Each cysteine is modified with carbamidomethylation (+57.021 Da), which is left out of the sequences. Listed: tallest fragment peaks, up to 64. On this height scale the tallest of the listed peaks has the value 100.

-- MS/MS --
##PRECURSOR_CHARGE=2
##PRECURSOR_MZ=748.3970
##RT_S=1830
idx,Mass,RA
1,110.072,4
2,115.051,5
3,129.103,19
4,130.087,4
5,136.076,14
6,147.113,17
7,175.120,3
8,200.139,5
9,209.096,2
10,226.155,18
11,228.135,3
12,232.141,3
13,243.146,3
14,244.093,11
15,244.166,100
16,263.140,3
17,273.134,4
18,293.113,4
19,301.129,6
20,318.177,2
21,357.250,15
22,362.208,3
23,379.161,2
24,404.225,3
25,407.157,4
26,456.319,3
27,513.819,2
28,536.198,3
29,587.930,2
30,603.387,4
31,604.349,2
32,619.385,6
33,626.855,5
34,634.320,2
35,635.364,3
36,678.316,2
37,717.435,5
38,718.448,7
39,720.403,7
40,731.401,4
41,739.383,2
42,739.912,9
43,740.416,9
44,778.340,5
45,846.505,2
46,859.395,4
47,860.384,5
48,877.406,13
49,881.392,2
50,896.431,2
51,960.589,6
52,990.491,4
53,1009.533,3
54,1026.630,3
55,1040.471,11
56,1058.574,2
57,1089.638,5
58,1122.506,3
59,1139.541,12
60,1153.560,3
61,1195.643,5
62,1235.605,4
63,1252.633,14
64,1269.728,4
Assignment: GGEYENKVYVLPK [confident, 99%]
Formula: C69H106N16O21 | Monoisotopic mass: 1494.7718 Da | Cleavages seen: 10 of 12 | Residues whose order the peaks leave open: N6-K7
Peak assignments: y2 at 244.166 | y1-H2O at 129.103 | y2-H2O at 226.155 | y1 at 147.113 | y3 at 357.250 | b11 at 1252.633 | Y immonium at 136.076 | b8 at 877.406 | b10 at 1139.541 | b9 at 1040.471 | b3 at 244.093 | y6 at 718.448 | y5 at 619.385 | y8 at 960.589 | y10^2 at 626.855 | b2 at 115.051 | y9 at 1089.638 | b7 at 778.340 | b8-NH3 at 860.384 | int EY at 293.113 | y1-NH3 at 130.087 | b4 at 407.157 | b11-NH3 at 1235.605 | b8-H2O at 859.395 | y4 at 456.319 | b10-NH3 at 1122.506 | int VY at 263.140 | int NK at 243.146 | int VYV at 362.208 | b5 at 536.198 | a4 at 379.161 | parent-H2O^2 at 739.383

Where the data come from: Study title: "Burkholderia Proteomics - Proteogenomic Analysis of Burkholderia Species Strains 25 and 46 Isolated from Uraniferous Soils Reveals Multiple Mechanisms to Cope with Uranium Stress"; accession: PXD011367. Sample species: Burkholderia sp. H5.7(2011). Conditions of this sample: strain: SRS-46; genome: SAMN08567954; material: cells; treatment: untreated (no uranium); dose: 0 µM uranium; time: 1 day; medium: 4 M medium with 0.04% yeast extract. Protease for the digest: trypsin. Spectra were acquired on Q Exactive.